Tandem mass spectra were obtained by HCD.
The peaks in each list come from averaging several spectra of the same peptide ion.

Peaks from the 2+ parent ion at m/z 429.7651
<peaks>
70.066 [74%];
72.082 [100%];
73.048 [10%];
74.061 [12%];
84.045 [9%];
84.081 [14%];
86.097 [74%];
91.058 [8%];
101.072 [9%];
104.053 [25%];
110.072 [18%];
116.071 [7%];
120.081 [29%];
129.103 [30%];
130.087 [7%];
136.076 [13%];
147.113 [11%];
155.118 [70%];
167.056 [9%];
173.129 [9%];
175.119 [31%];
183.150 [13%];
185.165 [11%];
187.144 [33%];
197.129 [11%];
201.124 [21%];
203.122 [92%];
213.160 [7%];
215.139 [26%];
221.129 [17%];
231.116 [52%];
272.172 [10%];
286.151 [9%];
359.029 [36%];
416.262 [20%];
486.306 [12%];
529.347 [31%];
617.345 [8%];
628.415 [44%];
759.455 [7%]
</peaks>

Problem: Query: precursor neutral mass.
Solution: Neutral mass = 2 × (m/z − 1.00728) = 857.516 Da.

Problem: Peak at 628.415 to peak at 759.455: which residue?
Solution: It works out to 131.040, which fits methionine (M) (residue mass 131.040).

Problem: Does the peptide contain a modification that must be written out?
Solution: No, nothing to report.

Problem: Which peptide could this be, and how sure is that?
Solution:
  VMVLIQR - near certain, 99%

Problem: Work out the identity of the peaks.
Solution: 72.082 immonium V, 203.122 a2, 86.097 immonium L/I, 231.116 b2, 628.415 y5, 529.347 y4, 175.119 y1, 104.053 immonium M, 416.262 y3, 185.165 internal-VL-CO, 101.072 immonium Q, 84.045 immonium Q-NH3, 286.151 y2-NH3, 213.160 internal-VL, 759.455 y6

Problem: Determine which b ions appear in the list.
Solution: b2.

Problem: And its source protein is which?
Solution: Trk system potassium uptake protein TrkA (trkA, P0AGI8), residues 326 to 332.